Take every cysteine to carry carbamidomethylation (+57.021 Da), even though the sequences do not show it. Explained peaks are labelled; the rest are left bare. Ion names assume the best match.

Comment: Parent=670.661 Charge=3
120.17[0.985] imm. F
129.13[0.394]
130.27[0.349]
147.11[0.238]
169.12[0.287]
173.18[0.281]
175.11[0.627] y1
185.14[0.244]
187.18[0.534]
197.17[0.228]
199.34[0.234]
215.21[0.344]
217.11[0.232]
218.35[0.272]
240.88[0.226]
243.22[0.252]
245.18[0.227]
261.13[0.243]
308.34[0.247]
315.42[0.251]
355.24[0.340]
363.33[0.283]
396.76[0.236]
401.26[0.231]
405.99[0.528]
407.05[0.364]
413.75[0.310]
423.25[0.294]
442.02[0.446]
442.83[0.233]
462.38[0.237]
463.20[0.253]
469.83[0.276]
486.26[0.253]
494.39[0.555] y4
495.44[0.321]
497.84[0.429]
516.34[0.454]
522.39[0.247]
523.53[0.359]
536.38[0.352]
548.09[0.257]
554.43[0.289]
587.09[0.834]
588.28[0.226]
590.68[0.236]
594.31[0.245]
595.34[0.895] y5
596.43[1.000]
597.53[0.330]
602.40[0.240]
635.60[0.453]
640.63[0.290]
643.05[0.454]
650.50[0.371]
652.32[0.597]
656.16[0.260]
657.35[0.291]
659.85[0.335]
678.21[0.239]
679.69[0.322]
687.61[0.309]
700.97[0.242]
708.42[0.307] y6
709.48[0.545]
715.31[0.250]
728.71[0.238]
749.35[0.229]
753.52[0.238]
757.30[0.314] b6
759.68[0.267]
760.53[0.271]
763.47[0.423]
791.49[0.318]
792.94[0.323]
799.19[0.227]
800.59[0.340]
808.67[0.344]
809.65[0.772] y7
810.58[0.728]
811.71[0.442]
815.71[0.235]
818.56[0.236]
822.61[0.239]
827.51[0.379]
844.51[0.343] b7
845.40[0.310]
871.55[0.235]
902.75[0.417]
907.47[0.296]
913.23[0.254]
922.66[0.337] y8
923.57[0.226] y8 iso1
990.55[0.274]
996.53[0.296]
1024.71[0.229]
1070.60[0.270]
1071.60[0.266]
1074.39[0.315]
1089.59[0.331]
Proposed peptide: VHYENNSPFLTITSMTR (fairly high, 90%)
Elemental formula: C88H136N24O28S | Theoretical neutral mass: 2008.9677 Da | Explained intensity: 16% | Precursor neutral mass: 2008.961 Da | Order taken from the database: V1-N6, P8-F9, S14-T16

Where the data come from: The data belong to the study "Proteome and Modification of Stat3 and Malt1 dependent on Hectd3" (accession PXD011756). This one is from Homo sapiens. The study asks whether the E3 ubiquitin ligase Hectd3 polyubiquitinates Stat3 and Malt1, which drive pathogenic Th17 cells in a mouse model of multiple sclerosis. HEK293T cells were co-transfected with HA-ubiquitin and Flag-Stat3 or Flag-Malt1A, with or without Xpress-Hectd3. Flag immunoprecipitates were analysed by LC-MS/MS to map ubiquitinated lysines. Conditions of this sample: strain: HEK293T; material: cells; treatment: Xpress-Hectd3 co-transfection; bait: Flag-Stat3 with HA-ubiquitin; extract: anti-Flag immunoprecipitation. Peptides were generated by digestion with trypsin. Data were collected with HCD fragmentation on LTQ FT. Expect fragment mass errors of up to 0.5 m/z.